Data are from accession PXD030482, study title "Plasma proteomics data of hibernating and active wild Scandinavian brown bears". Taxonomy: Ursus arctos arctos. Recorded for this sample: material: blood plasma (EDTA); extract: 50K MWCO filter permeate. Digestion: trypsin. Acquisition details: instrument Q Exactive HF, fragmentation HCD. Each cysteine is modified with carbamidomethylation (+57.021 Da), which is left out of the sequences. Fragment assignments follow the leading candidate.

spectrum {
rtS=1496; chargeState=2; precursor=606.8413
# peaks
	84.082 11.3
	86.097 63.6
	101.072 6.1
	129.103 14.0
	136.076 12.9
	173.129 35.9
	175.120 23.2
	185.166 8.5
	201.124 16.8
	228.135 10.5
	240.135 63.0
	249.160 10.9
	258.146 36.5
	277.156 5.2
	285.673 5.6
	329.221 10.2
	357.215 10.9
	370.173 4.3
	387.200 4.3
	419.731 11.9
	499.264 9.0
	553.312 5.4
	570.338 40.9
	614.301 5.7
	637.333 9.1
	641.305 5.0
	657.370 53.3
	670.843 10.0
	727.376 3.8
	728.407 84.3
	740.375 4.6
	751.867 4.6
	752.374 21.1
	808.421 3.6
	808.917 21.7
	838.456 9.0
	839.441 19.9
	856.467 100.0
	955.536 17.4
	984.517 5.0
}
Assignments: 175.120: y1 +R; 570.338: y5; 657.370: y6 +S; 728.407: y7 +A; 856.467: y8 +Q; 955.536: y9 +V; 258.146: b3 +GSL; 357.215: b4 +V; 553.312: y5-NH3; 838.456: y8-H2O; 839.441: y8-NH3; 419.731: y8-H2O++; 240.135: b3-H2O; 329.221: a4; 173.129: internal-SL-CO; 201.124: internal-SL; 228.135: internal-VQ; 370.173: internal-SPAN; 86.097: immonium L/I; 101.072: immonium Q
Assignment: GSLVQASPANLR
Confidence: confident
Formula: C51H89N17O17
Calculated monoisotopic mass: 1211.6622 Da
Share of listed intensity explained: 78%
Cleavages seen: 6 of 11
Neutral mass: 1211.668 Da
Order not shown by the fragments: G1-L3, P8-L11